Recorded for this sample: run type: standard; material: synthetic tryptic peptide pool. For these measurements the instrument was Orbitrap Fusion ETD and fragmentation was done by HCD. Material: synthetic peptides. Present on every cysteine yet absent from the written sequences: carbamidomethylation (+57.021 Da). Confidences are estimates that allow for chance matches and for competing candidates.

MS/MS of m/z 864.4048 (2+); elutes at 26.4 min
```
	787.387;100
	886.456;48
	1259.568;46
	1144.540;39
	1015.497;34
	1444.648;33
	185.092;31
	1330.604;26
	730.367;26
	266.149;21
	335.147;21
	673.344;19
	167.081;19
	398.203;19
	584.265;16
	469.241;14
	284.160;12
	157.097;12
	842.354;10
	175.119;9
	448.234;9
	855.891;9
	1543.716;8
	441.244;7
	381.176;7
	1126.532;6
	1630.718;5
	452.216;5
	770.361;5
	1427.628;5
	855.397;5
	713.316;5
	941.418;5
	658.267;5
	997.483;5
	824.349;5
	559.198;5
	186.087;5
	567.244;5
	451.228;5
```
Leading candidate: PSVNADEEVGGPQICR
Probability: 99%
Other possibilities: nothing close
Modifications: only the fixed ones
Molecular formula: C70H114N22O27S
Monoisotopic mass: 1726.7944 Da
Precursor error: +0.3 ppm
Explained intensity: 98%
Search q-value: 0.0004
Peak identities: 157.097 is a_2, 167.081 is b_2-H2O, 175.119 is y_1, 185.092 is b_2, 186.087 is internal NA, 266.149 is b_3-H2O, 284.160 is b_3, 335.147 is y_2, 381.176 is b_4-NH3, 398.203 is b_4, 441.244 is a_5, 448.234 is y_3, 451.228 is b_5-H2O, 452.216 is b_5-NH3, 469.241 is b_5, 567.244 is b_6-NH3, 584.265 is b_6, 673.344 is y_5, 713.316 is b_7, 730.367 is y_6, 770.361 is y_7-NH3, 787.387 is y_7, 824.349 is b_8-H2O, 842.354 is b_8, 855.397 is precursor-H2O++, 855.891 is precursor-NH3++, 886.456 is y_8, 941.418 is b_9, 997.483 is y_9-H2O, 1015.497 is y_9, 1126.532 is y_10-H2O, 1144.540 is y_10, 1259.568 is y_11, 1330.604 is y_12, 1427.628 is y_13-NH3, 1444.648 is y_13, 1543.716 is y_14